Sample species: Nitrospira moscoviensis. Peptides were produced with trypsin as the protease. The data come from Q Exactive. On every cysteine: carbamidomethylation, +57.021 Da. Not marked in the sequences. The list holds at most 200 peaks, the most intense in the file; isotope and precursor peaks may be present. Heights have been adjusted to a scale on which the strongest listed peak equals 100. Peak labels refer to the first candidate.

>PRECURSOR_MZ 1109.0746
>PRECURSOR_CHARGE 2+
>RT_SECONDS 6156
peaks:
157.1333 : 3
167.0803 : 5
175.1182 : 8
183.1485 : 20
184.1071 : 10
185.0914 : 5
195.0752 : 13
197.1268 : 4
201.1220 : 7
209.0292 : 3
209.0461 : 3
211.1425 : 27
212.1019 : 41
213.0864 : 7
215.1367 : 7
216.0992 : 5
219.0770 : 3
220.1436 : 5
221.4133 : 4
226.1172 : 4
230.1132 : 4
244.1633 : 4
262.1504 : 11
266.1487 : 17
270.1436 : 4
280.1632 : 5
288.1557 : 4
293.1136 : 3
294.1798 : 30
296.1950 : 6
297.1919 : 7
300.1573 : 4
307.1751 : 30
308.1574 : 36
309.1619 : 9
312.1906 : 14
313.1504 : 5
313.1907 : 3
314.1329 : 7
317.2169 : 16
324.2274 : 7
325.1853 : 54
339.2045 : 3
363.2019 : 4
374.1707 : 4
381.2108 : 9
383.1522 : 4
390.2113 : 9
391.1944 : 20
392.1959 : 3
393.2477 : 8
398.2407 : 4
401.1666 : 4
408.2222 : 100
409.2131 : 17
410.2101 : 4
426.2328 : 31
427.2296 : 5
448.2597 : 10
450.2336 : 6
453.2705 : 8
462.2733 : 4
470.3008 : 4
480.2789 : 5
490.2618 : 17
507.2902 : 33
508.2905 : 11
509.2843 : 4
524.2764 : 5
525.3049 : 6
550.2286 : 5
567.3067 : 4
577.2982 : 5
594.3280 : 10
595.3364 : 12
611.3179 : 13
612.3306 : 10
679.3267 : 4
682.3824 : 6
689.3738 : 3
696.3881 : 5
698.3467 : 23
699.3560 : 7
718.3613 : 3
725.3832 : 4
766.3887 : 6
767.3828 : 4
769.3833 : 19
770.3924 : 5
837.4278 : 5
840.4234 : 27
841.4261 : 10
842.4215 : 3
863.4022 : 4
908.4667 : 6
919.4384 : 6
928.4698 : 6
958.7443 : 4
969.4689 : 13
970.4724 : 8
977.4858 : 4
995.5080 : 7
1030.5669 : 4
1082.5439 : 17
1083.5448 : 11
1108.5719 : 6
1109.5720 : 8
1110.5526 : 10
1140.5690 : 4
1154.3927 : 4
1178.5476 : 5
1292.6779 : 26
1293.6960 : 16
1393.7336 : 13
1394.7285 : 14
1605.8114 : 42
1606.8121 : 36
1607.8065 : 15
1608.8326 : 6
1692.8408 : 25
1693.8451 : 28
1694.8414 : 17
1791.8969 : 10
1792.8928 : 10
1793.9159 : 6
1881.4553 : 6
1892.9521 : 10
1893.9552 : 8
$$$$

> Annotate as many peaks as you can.
* 317.22 = y3
* 448.26 = y4
* 611.32 = y5
* 698.35 = y6
* 769.38 = y7
* 840.42 = y8
* 969.47 = y9
* 1082.54 = y10
* 1292.68 = y12
* 1393.73 = y13
* 1605.81 = y15
* 1692.84 = y16
* 1791.90 = y17
* 1892.95 = y18
* 212.10 = b2
* 325.19 = b3
* 426.23 = b4
* 525.30 = b5
* 612.33 = b6
* 195.08 = b2-NH3
* 307.18 = b3-H2O
* 308.16 = b3-NH3
* 408.22 = b4-H2O
* 507.29 = b5-H2O
* 594.33 = b6-H2O
* 184.11 = a2
* 297.19 = a3
* 398.24 = a4
* 167.08 = int. SP-H2O
* 183.15 = int. PL-CO
* 185.09 = int. SP
* 197.13 = int. LT-H2O
* 201.12 = int. TV
* 211.14 = int. PL
* 213.09 = int. PD
* 215.14 = int. LT
* 230.11 = int. AAS
* 270.14 = int. TVS-H2O
* 288.16 = int. TVS
* 294.18 = int. PLT-H2O
* 312.19 = int. PLT
* 314.13 = int. PDT
* 324.23 = int. PIL
* 401.17 = int. SPDT
* 453.27 = int. PILE
* 309.16 = b3-NH3 isotope
* 313.19 = int. PLT isotope
* 508.29 = b5-H2O isotope
* 699.36 = y6 isotope
* 770.39 = y7 isotope
* 841.43 = y8 isotope
* 970.47 = y9 isotope
* 1083.54 = y10 isotope
* 1394.73 = y13 isotope
* 1606.81 = y15 isotope
* 1607.81 = y15 2nd isotope
* 1693.85 = y16 isotope
* 1694.84 = y16 2nd isotope
* 1792.89 = y17 isotope
* 1893.96 = y18 isotope

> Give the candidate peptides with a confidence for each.
NPLTVSPDTPILEAASYMGLK
Conf.: 0.99